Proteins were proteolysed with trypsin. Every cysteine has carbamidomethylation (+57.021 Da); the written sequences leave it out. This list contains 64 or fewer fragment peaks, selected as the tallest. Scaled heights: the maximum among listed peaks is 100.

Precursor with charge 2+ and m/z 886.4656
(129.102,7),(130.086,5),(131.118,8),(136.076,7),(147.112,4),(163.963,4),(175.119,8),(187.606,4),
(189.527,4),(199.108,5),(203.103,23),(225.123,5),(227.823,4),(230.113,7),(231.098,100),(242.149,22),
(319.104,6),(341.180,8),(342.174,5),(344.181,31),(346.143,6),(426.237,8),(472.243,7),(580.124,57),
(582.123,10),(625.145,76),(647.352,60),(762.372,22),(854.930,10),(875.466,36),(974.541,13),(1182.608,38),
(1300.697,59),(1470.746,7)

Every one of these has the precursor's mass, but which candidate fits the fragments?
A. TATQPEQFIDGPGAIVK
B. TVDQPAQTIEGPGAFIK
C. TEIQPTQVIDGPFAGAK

Best fit: C
Compare the matched b and y ions: 1 for A, 1 for B and 10 for C.

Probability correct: 99%
Identified fragments:
ion	m/z
y1	147.112
y7	647.352
y8	762.372
y9	875.466
y10	974.541
y13	1300.697
b2	231.098
b3	344.181
b4	472.243
b11	1182.608
y1-H2O	129.102
y1-NH3	130.086
a2	203.103
int PT	199.108
int TQ	230.113
int IQ	242.149
int PTQV	426.237